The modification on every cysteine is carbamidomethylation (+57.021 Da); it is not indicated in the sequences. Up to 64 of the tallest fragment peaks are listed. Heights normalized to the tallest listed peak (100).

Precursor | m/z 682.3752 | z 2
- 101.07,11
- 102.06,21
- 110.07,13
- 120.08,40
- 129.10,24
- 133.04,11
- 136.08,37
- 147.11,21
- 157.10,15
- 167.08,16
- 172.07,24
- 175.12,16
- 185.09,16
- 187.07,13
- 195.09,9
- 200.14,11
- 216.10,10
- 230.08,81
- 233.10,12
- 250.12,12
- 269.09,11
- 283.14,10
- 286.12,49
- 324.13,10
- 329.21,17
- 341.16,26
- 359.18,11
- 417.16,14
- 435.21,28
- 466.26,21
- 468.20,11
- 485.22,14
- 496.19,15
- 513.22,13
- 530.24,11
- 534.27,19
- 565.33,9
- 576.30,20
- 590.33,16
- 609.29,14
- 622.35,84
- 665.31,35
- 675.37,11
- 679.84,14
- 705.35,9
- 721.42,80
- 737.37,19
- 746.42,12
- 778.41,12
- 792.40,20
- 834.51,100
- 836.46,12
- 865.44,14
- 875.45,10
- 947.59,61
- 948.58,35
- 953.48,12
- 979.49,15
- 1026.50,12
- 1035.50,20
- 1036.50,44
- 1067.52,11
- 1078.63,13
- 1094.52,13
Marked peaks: 175.12 = y1 +R | 466.26 = y4 +HGP | 565.33 = y5 +V | 622.35 = y6 +G | 721.42 = y7 +V | 834.51 = y8 +L | 947.59 = y9 +L | 1078.63 = y10 +M | 172.07 = b2 +GN | 286.12 = b3 +N | 417.16 = b4 +M | 530.24 = b5 +L | 269.09 = b3-NH3 | 513.22 = b5-NH3 | 110.07 = imm H
Leading candidate: GNNMLLVGVHGPR (confidence 99%)
Mods: none
Calculated mass: 1362.7190 Da
Explained intensity: 37%
Backbone bonds with an ion: 9 of 12
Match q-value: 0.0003
Source protein: Filamin-A (FLNA, P21333)
Protein positions: 2586-2598
Observed mass: 1362.736 Da
Cleavage: one end was not made by the enzyme

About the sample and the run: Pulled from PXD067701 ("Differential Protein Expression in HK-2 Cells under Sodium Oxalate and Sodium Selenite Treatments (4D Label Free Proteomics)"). The sample analysed here came from Homo sapiens. Experimental condition: strain: HK-2; material: cells. For digestion, trypsin was used. Acquisition details: instrument Q Exactive, fragmentation HCD.